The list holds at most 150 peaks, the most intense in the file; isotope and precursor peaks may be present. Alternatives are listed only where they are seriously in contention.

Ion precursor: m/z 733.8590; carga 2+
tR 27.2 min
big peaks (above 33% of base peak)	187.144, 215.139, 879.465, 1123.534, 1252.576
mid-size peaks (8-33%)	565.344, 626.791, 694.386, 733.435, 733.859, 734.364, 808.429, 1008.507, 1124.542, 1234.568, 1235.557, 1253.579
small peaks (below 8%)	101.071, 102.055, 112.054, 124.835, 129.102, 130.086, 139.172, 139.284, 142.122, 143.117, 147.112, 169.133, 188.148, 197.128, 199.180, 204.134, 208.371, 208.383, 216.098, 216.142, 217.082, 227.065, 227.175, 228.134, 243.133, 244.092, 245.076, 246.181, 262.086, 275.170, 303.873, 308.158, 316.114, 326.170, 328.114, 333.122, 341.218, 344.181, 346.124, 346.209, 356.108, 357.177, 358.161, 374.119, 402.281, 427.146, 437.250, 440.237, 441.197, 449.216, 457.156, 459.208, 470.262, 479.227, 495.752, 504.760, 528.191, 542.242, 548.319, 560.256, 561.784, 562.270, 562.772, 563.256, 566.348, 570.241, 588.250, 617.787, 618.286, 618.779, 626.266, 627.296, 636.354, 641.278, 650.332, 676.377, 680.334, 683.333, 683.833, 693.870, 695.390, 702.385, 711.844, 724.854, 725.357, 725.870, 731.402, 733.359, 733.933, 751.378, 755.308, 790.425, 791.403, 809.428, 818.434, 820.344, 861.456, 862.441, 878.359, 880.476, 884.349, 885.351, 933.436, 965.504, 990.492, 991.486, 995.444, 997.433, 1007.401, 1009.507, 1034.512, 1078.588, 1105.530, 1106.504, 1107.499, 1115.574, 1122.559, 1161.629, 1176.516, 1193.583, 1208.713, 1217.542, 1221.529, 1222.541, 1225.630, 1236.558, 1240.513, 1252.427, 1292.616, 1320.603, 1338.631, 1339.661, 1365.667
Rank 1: TLEDQ[Deamidated]ANEYRVK, confident
PTMs: deamidation on Q5
Theoretical neutral mass: 1465.7049 Da
Error: -1.0 ppm
Matched intensity: 81%
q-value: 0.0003
Residues whose order the peaks leave open: none
Peak labels: 102.055: imm(E), 129.102: y1-H2O, 130.086: y1-NH3, 147.112: y1, 187.144: a2, 188.148: a2 iso1, 197.128: b2-H2O, 215.139: b2, 216.098: internal NE-CO, 216.142: b2 iso1, 217.082: internal ED-CO, 227.065: internal ED-H2O, 243.133: internal LE, 244.092: internal NE, 245.076: internal ED, 246.181: y2, 316.114: internal DQ[Deamidated]A, 326.170: b3-H2O, 344.181: b3, 356.108: internal EDQ[Deamidated]-H2O, 358.161: internal LED, 374.119: internal EDQ[Deamidated], 402.281: y3, 440.237: y7++, 441.197: b4-H2O, 449.216: internal EYR, 459.208: b4, 495.752: y8-H2O++, 504.760: y8++, 548.319: y4-NH3, 560.256: a5, 562.270: y9++, 562.772: y9++ iso1, 563.256: internal NEYR, 565.344: y4, 566.348: y4 iso1, 570.241: b5-H2O, 588.250: b5, 617.787: y10-H2O++, 618.286: y10-H2O++ iso1, 626.791: y10++, 627.296: y10++ iso1, 641.278: b6-H2O, 676.377: y5-H2O, 683.333: y11++, 683.833: y11++ iso1, 694.386: y5, 695.390: y5 iso1, 724.854: parent-H2O++, 725.357: parent-H2O++ iso1, 733.859: parent++, 734.364: parent++ iso1, 790.425: y6-H2O, 791.403: y6-NH3, 808.429: y6, 809.428: y6 iso1, 861.456: y7-H2O, 862.441: y7-NH3, 879.465: y7, 880.476: y7 iso1, 990.492: y8-H2O, 1008.507: y8, 1009.507: y8 iso1, 1105.530: y9-H2O, 1106.504: y9-NH3, 1107.499: y9-NH3 iso1, 1123.534: y9, 1124.542: y9 iso1, 1221.529: b10, 1222.541: b10 iso1, 1234.568: y10-H2O, 1235.557: y10-NH3, 1236.558: y10-NH3 iso1, 1252.576: y10, 1253.579: y10 iso1, 1292.616: a11, 1320.603: b11, 1365.667: y11

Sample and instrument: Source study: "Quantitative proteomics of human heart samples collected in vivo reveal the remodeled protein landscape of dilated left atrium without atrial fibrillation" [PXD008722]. This sample is of Homo sapiens origin. The digest was prepared with trypsin. Acquisition: HCD on Q Exactive.